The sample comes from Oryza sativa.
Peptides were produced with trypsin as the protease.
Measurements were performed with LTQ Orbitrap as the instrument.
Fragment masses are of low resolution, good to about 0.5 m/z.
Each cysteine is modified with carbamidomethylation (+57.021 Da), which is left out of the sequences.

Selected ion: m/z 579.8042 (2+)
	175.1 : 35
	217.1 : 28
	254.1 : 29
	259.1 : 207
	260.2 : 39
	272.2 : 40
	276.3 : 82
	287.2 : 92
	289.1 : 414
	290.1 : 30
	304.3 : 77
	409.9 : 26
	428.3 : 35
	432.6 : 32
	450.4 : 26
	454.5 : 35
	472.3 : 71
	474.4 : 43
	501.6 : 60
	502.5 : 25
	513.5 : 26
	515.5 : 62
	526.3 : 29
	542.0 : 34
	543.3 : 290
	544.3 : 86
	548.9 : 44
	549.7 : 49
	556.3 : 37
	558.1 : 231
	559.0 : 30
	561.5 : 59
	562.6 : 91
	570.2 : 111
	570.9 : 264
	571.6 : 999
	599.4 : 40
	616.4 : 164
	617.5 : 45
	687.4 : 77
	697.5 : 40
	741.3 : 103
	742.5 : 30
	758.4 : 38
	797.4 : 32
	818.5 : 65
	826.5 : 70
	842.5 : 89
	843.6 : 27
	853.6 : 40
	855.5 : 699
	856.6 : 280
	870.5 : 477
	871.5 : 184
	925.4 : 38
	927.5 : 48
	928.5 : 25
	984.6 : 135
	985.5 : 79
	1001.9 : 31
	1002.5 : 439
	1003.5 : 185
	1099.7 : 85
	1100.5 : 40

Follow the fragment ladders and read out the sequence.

The precursor appears at m/z 579.8042 with charge 2+; its neutral mass is 1157.594 Da.

Here is the y series, read from the C-terminus and starting from water plus a proton (19.018):
y1 175.1: +156.1 = R
y(n) 289.1: +114.0 = a mass that would fit N, or G + G
y(n) 616.4: +327.3 = unidentified residues
y(n) 687.4: +71.0 = A
y(n) 758.4: +71.0 = A
y(n) 855.5: +97.1 = P
y(n) 1002.5: +147.0 = F
From the last y ion to the whole peptide (MH+): 156.1 = R

The b ions, taken from the N-terminus, build up from a proton (1.007):
b2 304.3: +303.3 = a gap that may be F + R, or M(+15.99) + R (this step gives no order)
b4 472.3: +168.0 = a gap that may be A + P (this step gives no order)
b5 543.3: +71.0 = A
b7 741.3: +198.0 = a gap that may be P + T, or V + V (this step gives no order)
b8 870.5: +129.2 = E
b9 927.5: +57.0 = G
b10 984.6: +57.1 = G
Between the last b ion and the whole peptide (MH+ - H2O): 156.0 = R

That gives RFPAA{198.0}EGGR; these steps do not settle the rest.

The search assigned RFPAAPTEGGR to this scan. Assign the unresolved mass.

The gap of 198.0 is PT, calculated 198.100.
Peptide mass: 1157.594 Da (calculated).

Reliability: confident, 99%
Fragment matches: 175.1 y1; 289.1 y3; 616.4 y6; 687.4 y7; 758.4 y8; 855.5 y9; 428.3 y9++; 1002.5 y10; 304.3 b2; 472.3 b4; 543.3 b5; 741.3 b7; 870.5 b8; 927.5 b9; 984.6 b10; 599.4 y6-NH3; 287.2 b2-NH3; 526.3 b5-NH3; 853.6 b8-NH3; 276.3 a2; 842.5 a8; 570.9 precursor-H2O++; 544.3 b5 iso1; 617.5 y6 iso1; 742.5 b7 iso1; 856.6 y9 iso1; 871.5 b8 iso1; 928.5 b9 iso1; 1003.5 y10 iso1